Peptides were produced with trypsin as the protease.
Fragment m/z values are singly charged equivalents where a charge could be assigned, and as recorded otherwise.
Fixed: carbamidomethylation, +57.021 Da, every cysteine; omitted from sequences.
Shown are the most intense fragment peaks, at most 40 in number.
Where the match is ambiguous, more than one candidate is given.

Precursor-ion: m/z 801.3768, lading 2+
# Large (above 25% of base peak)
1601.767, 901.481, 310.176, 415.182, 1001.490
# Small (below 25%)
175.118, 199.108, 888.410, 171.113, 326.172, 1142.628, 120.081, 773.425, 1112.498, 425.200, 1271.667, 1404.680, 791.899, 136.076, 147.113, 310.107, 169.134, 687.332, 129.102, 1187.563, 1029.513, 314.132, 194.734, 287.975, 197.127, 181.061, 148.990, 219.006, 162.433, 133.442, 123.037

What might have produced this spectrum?
TPSEWLNSYVDYK
Certainty: firm

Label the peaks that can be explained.
129.10 is y1-H2O | 136.08 is Imm-Y | 147.11 is y1 | 171.11 is a2 | 199.11 is b2 | 310.18 is y2 | 314.13 is PSE internal | 415.18 is b4 | 425.20 is y3 | 687.33 is y5 | 888.41 is y7 | 1001.49 is y8 | 1187.56 is y9

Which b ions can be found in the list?
b2 and b4.

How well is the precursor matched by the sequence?
The calculated m/z equals 801.3777; accordingly, the error equals -1.2 ppm.

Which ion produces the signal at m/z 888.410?
What appears at m/z 888.410 is y7, namely the last 7 residues (NSYVDYK), charge 1+.

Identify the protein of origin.
H/ACA ribonucleoprotein complex subunit 4-like (LOC113492352, A0A7E5VBG0, Trichoplusia ni), residues 410 to 422.